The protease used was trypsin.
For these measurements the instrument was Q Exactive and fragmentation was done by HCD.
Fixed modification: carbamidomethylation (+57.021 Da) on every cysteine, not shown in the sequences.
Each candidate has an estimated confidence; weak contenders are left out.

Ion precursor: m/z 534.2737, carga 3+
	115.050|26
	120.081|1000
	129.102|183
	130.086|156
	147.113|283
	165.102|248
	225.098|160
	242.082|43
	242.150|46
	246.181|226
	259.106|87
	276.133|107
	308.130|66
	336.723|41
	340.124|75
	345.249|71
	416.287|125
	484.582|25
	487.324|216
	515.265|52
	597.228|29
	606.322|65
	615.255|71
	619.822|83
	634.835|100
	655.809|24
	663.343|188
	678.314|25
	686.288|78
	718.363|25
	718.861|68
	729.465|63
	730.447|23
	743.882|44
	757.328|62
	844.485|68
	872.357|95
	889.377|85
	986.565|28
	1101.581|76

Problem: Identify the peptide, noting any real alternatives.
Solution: FQSHDAADK[+114.0429]AAVVK
Certainty: secure, 99%
Next best: -

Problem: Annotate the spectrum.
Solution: 147.113 y1, 246.181 y2, 345.249 y3, 416.287 y4, 487.324 y5, 729.465 y6, 844.485 y7, 986.565 y9, 1101.581 y10, 619.822 y11^2, 663.343 y12^2, 276.133 b2, 615.255 b5, 308.130 b5^2, 686.288 b6, 757.328 b7, 872.357 b8, 678.314 b12^2, 129.102 y1-18, 130.086 y1-17, 718.363 y13-18^2, 259.106 b2-17, 718.861 b13-18^2, 225.098 int. SH, 242.150 int. AAV, 340.124 int. SHD, 120.081 immonium F